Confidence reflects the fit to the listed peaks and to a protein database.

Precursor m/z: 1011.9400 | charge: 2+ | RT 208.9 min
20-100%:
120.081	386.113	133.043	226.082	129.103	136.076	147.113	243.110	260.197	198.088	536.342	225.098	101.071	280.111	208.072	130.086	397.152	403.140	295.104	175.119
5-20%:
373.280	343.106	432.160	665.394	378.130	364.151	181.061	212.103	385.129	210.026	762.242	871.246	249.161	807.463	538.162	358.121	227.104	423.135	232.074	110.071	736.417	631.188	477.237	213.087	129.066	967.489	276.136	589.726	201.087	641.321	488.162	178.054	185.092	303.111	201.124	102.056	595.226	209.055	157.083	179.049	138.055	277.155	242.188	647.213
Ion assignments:
m/z 147.113: y1+
m/z 260.197: y2+
m/z 373.280: y3+
m/z 536.342: y4+
m/z 665.394: y5+
m/z 736.417: y6+
m/z 807.463: y7+
m/z 967.489: y8+
m/z 243.110: b2+
m/z 403.140: b3+
m/z 129.103: y1-H2O+
m/z 130.086: y1-NH3+
m/z 242.188: y2-H2O+
m/z 225.098: b2-H2O+
m/z 226.082: b2-NH3+
m/z 385.129: b3-H2O+
m/z 386.113: b3-NH3+
m/z 647.213: b5-H2O+
m/z 762.242: b6-H2O+
m/z 101.071: a1+
m/z 201.087: int. AE
m/z 232.074: int. C[+57.0215]A
m/z 249.161: int. YL-CO
m/z 276.136: int. FQ
m/z 277.155: int. YL
m/z 303.111: int. C[+57.0215]AA
m/z 364.151: int. AEY
m/z 378.130: int. FDD
m/z 423.135: int. C[+57.0215]FD
m/z 477.237: int. AEYL
m/z 538.162: int. C[+57.0215]FDD
m/z 102.056: immonium E
m/z 120.081: immonium F
m/z 133.043: immonium C(cam)
m/z 136.076: immonium Y
Match: QNC[+57.0215]FDDFQC[+57.0215]AAEYLIK picked at isotope +1
Est. probability: 90%
Modifications: carbamidomethylation on C3 and carbamidomethylation on C9 | Molecular formula: C88H128N22O29S2 | Monoisotopic mass: 2020.8659 Da | Share of listed intensity explained: 71% | Bond coverage: 10 of 15 | From protein: Prolyl endopeptidase (PREP, P48147) | Location: 524-539 | Protein's organism: Homo sapiens | Precursor neutral mass: 2021.865 Da (M+1 peak)

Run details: Species: Homo sapiens. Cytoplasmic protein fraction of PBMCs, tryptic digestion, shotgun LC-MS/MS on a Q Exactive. The sample: material: peripheral blood mononuclear cells; treatment: inflammatory stimulation; extract: cytoplasmic protein fraction; method: Q Exactive, shotgun LC-MS/MS. The protease here was trypsin. MS2 fragmentation method: HCD.